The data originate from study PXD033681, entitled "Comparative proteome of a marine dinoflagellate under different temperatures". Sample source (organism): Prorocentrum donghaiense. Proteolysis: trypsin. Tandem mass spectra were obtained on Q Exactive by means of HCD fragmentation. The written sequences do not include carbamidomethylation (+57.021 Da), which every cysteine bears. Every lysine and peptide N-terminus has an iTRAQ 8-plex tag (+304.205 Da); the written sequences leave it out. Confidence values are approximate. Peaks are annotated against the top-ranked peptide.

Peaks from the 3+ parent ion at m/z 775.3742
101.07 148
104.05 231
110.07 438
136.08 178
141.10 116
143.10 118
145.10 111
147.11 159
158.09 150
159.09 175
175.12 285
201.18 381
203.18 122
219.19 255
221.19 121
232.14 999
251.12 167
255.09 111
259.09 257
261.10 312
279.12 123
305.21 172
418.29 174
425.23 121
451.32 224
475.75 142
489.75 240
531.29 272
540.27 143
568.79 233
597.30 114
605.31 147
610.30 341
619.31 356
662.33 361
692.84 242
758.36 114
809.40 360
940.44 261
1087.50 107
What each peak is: 101.07 [immonium Q], 104.05 [immonium M], 158.09 [y1-NH3], 175.12 [y1], 232.14 [y2], 251.12 [internal FM-CO], 279.12 [internal FM], 425.23 [b4^2], 489.75 [b5^2], 531.29 [y5], 540.27 [b6^2], 568.79 [b7^2], 610.30 [b8-H2O^2], 619.31 [b8^2], 662.33 [y6], 692.84 [b9^2], 758.36 [b10^2], 809.40 [y7], 940.44 [y8], 1087.50 [y9]
Peptide call: RMEQETGTFMFMALDGR [very strong]
PTMs: only the fixed ones
Molecular formula: C92[13C]7H158N27[15N]O30S3
Calculated mass: 2323.1066 Da
Error: -2.5 ppm
Bonds covered: 11 of 16
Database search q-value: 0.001
Neutral mass: 2323.101 Da
Order not shown by the fragments: R1-Q4, A13-D15